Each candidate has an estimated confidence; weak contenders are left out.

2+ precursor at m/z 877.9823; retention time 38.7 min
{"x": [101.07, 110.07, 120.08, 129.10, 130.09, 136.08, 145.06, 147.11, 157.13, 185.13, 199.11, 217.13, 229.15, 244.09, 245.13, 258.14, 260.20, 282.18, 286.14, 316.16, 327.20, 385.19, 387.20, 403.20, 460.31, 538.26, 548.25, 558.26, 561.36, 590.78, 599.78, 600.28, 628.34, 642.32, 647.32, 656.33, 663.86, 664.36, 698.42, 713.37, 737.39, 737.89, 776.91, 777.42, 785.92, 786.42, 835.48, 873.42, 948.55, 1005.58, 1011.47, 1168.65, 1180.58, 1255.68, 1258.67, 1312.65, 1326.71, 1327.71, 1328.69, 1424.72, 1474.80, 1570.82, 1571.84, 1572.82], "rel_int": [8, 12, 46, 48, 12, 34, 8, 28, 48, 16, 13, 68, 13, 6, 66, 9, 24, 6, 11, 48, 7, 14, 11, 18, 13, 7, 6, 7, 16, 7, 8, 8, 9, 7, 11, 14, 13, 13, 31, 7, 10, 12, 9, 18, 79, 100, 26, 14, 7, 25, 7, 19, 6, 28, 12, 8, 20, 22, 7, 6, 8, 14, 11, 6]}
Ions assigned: {"110.07": "H immonium", "120.08": "F immonium", "129.10": "y1-H2O", "130.09": "y1-NH3", "136.08": "Y immonium", "147.11": "y1", "157.13": "a2", "185.13": "b2", "217.13": "internal-PF-CO", "245.13": "internal-PF", "260.20": "y2", "282.18": "b3", "316.16": "internal-PFA", "403.20": "internal-PFAS", "460.31": "y4", "561.36": "y5", "628.34": "y11++", "663.86": "y12++", "664.36": "y12++ isotope", "698.42": "y6", "737.39": "y13++", "737.89": "y13++ isotope", "776.91": "y14-H2O++", "785.92": "y14++", "786.42": "y14++ isotope", "835.48": "y7", "1005.58": "y9", "1168.65": "y10", "1255.68": "y11", "1326.71": "y12", "1327.71": "y12 isotope", "1570.82": "y14"}
Best candidate: AIPFASYGLHHTSLLK (confidence 99%)
PTMs: none
Calculated mass: 1753.9515 Da
Precursor error: -0.9 ppm
Backbone bonds with an ion: 12 of 15
From protein: Sphingomyelin phosphodiesterase 4 (SMPD4, Q9NXE4)
Protein's organism: Homo sapiens
Measured neutral mass: 1753.950 Da
Order not shown by the fragments: A1-I2, G8-L9, S13-L14

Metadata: Material from Homo sapiens was analysed. Experimental condition: run type: fraction series; strain: HCCLM3; material: cells; health: hepatocellular carcinoma; method: Q Exactive, data-dependent LC-MS/MS. Acquired with HCD fragmentation.